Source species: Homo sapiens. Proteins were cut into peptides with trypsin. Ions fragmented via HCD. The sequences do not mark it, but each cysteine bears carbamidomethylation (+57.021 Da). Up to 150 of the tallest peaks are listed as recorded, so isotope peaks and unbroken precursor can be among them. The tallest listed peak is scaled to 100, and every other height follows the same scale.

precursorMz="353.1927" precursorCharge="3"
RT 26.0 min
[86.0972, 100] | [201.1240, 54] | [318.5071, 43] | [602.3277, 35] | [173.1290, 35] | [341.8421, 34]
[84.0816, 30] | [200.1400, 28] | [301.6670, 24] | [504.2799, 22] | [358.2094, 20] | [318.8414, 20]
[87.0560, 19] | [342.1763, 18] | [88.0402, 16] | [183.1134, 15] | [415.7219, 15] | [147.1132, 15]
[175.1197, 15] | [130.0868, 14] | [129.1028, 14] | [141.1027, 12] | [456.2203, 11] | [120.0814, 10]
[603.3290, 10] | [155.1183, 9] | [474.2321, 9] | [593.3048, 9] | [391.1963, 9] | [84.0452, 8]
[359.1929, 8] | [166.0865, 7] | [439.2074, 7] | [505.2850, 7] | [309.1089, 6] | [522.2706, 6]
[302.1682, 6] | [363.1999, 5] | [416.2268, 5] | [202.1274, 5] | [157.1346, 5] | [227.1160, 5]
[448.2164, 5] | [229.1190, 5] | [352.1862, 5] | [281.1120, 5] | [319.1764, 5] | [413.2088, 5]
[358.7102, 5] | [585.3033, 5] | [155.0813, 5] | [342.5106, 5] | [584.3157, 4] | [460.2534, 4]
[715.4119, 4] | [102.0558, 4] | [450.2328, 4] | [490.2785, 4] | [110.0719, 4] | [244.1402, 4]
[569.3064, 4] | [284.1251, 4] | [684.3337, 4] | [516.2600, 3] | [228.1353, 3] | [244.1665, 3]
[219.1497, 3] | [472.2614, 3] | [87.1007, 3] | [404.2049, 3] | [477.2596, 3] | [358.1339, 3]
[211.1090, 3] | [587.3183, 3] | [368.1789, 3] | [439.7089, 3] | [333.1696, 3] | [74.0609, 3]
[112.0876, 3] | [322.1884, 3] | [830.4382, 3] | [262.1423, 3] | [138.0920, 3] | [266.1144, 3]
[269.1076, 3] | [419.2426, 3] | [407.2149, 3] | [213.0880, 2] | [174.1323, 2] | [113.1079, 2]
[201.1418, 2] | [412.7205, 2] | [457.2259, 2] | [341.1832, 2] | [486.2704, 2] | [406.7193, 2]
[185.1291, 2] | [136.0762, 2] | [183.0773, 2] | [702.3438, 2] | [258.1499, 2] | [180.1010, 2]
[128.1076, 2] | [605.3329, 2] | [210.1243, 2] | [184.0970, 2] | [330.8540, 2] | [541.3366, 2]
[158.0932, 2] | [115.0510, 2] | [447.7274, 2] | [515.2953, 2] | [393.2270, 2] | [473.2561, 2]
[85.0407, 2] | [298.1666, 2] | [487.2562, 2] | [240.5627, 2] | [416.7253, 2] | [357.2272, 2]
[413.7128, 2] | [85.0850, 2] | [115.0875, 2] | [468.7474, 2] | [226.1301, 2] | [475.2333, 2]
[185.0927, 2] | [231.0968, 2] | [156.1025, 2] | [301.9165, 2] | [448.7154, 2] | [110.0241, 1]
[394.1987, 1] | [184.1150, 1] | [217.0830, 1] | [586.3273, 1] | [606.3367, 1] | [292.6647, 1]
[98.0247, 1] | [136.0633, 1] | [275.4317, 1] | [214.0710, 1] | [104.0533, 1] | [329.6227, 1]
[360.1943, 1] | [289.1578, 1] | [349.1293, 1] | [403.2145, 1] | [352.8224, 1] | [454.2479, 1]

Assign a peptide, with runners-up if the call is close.
#1 NLDISRPDK [almost certain]

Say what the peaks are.
147.1132: y1 | 74.0609: y1 2+ | 262.1423: y2 | 359.1929: y3 | 180.1010: y3 2+ | 515.2953: y4 | 258.1499: y4 2+ | 602.3277: y5 | 301.6670: y5 2+ | 715.4119: y6 | 358.2094: y6 2+ | 830.4382: y7 | 415.7219: y7 2+ | 472.2614: y8 2+ | 228.1353: b2 | 129.1028: y1-H2O | 130.0868: y1-NH3 | 341.1832: y3-H2O | 584.3157: y5-H2O | 585.3033: y5-NH3 | 292.6647: y5-H2O 2+ | 406.7193: y7-H2O 2+ | 407.2149: y7-NH3 2+ | 210.1243: b2-H2O | 211.1090: b2-NH3 | 87.0560: a1 | 200.1400: a2 | 357.2272: int ISR | 456.2203: int SRPD | 84.0816: immonium K-NH3 | 86.0972: immonium L/I | 88.0402: immonium D | 112.0876: immonium R-NH3 | 85.0850: immonium K-NH3 iso1 | 87.1007: immonium L/I iso1 | 201.1418: a2 iso1 | 302.1682: y5 2+ iso1 | 358.7102: y6 2+ iso1 | 360.1943: y3 iso1 | 416.2268: y7 2+ iso1 | 416.7253: y7 2+ iso2 | 457.2259: int SRPD iso1 | 603.3290: y5 iso1

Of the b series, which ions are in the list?
b2.

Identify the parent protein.
Dolichyl-diphosphooligosaccharide--protein glycosyltransferase subunit STT3A (STT3A, P46977), residues 432 to 440.